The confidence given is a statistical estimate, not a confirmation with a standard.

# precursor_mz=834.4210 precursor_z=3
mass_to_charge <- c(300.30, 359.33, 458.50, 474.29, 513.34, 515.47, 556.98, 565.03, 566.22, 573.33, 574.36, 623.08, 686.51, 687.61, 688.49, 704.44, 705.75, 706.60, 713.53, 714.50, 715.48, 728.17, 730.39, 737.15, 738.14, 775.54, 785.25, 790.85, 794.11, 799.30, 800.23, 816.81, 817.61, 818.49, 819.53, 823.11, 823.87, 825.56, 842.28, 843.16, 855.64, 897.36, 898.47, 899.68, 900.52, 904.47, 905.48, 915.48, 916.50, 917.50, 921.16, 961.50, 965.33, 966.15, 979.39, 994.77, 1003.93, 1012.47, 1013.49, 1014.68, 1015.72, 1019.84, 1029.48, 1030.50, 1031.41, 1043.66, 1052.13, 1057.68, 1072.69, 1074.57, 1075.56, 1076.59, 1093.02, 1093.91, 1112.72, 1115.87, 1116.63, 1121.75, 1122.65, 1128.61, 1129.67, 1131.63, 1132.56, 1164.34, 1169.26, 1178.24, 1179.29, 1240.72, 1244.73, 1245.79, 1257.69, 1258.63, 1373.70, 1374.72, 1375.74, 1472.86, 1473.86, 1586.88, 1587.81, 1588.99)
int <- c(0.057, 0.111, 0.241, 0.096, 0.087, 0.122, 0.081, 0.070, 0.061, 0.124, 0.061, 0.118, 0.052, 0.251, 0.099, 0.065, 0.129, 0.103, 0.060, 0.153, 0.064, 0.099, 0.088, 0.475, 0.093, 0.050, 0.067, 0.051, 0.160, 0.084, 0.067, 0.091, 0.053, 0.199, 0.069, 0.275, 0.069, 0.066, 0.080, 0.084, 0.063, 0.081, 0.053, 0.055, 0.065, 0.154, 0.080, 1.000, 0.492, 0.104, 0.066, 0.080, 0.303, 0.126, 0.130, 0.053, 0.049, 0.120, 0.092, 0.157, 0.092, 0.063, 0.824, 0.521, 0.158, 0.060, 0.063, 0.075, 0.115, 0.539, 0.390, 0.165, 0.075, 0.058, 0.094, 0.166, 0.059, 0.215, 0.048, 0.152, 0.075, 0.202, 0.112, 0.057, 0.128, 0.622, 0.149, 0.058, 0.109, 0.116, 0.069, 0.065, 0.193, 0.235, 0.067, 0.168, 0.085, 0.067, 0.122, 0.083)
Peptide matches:
* IGIVNFMEGIGLEVNPNMVDSPR (confidence 99%)
Modified residues: none | Error: -1.7 ppm | Intensity explained: 59% | Cleavages seen: 16 of 22 | Neutral mass: 2500.241 Da
Peak identities:
- 359.33: y3
- 474.29: y4
- 573.33: y5
- 704.44: y6
- 818.49: y7
- 915.48: y8
- 1029.48: y9
- 515.47: y9^2
- 1128.61: y10
- 565.03: y10^2
- 1257.69: y11
- 714.50: y13^2
- 799.30: y15^2
- 775.54: b7
- 904.47: b8
- 961.50: b9
- 1074.57: b10
- 1131.63: b11
- 1244.73: b12
- 623.08: b12^2
- 1373.70: b13
- 687.61: b13^2
- 1472.86: b14
- 737.15: b14^2
- 1586.88: b15
- 794.11: b15^2
- 899.68: b17^2
- 965.33: b18^2
- 1014.68: b19^2
- 1115.87: b21^2
- 1164.34: b22^2
- 1012.47: y9-NH3
- 574.36: y5 iso1
- 819.53: y7 iso1
- 905.48: b8 iso1
- 916.50: y8 iso1
- 1013.49: y9-NH3 iso1
- 1030.50: y9 iso1
- 1075.56: b10 iso1
- 1129.67: y10 iso1
- 1132.56: b11 iso1
- 1258.63: y11 iso1
- 1473.86: b14 iso1

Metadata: The study covers Bathymodiolus thermophilus and Bathymodiolus azoricus. Recorded for this sample: material: gill tissue. Enzyme used for proteolysis: trypsin. Fragments were measured at unit resolution, so match them within 0.5 m/z.